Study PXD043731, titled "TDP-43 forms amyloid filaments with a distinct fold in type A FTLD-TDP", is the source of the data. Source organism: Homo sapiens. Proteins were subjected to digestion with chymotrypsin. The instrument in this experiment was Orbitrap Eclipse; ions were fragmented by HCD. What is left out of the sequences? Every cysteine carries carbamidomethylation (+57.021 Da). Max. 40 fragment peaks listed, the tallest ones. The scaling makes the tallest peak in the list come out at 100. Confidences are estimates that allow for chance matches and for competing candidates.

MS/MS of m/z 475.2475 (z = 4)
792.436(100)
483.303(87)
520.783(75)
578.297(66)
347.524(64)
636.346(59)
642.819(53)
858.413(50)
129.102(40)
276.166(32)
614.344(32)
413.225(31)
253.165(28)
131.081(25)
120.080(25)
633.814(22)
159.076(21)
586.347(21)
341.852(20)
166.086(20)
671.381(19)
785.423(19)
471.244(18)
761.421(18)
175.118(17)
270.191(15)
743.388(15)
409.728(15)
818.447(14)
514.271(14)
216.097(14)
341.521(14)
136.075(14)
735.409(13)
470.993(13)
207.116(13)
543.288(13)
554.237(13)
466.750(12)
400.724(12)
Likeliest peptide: IRVNMEDLREQTHTR [almost certain, 99%]
PTMs: none
Molecular formula: C77H132N28O26S
Backbone bonds with an ion: 9 of 14
Residues the ladder does not order: I1-R2, V3-N4, L8-Q11
Annotated peaks: 175.12 = y1 | 276.17 = y2 | 413.23 = y3 | 207.12 = y3 2+ | 514.27 = y4 | 520.78 = y8 2+ | 347.52 = y8 3+ | 578.30 = y9 2+ | 642.82 = y10 2+ | 270.19 = b2 | 483.30 = b4 | 614.34 = b5 | 743.39 = b6 | 858.41 = b7 | 633.81 = y10-H2O 2+ | 253.17 = b2-NH3 | 586.35 = a5 | 470.99 = precursor-NH3 4+ | 471.24 = precursor-NH3 4+ isotope